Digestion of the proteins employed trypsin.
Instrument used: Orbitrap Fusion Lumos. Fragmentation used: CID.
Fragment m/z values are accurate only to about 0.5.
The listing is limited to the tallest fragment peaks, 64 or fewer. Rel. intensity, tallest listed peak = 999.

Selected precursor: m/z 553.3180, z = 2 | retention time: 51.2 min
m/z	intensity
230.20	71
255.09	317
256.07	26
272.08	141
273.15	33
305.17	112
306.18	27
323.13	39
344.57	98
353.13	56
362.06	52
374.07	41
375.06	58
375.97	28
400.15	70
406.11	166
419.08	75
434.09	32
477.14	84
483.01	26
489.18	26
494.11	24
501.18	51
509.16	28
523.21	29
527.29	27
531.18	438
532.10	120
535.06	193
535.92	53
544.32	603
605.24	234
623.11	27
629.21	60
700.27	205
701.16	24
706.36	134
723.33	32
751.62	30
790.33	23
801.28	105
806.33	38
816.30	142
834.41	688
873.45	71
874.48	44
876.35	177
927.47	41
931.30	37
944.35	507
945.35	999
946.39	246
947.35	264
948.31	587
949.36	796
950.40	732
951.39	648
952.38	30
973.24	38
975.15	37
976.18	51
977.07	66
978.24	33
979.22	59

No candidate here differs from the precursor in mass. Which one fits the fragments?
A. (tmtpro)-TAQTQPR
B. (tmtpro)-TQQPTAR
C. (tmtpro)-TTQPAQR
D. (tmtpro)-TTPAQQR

Choose A, (tmtpro)-TAQTQPR. Count the b and y ions that match: 11 for A, 3 for B, 4 for C and 3 for D.

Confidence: almost certain
Matched peaks:
  255.09 y2-17
  272.08 y2
  400.15 y3
  406.11 b1
  477.14 b2
  501.18 y4
  544.32 parent-18^2
  605.24 b3
  629.21 y5
  700.27 y6
  701.16 y6 13C
  706.36 b4
  806.33 a5
  816.30 b5-18
  834.41 b5